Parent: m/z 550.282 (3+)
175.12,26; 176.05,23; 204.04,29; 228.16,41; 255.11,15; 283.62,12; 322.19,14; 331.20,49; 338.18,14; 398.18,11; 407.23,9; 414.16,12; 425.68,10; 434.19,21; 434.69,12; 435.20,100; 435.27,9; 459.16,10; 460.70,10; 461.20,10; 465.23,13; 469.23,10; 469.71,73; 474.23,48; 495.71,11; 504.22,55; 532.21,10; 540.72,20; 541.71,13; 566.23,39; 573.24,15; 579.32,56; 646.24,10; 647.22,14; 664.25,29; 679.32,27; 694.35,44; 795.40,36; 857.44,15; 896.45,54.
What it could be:
1) HENQGILSYYIPSK [strong, 90%]
Mods: none; Backbone bonds with an ion: 5 of 13; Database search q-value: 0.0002; Observed mass: 1647.824 Da; Stretches of unproven order: H1-Q4, S8-I11, P12-K14
Peaks accounted for:
b4^2	255.11
b5^2	283.62
y3	331.20
b5	566.23
b6	679.32
y7	857.44

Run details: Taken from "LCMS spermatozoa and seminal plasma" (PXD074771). The sample derives from Equus caballus. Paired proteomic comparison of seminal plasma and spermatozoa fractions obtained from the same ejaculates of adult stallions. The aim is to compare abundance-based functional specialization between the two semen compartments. Recorded for this sample: material: spermatozoa (semen pellet). Proteolysis: trypsin. Fragmentation: HCD; instrument: Q Exactive HF.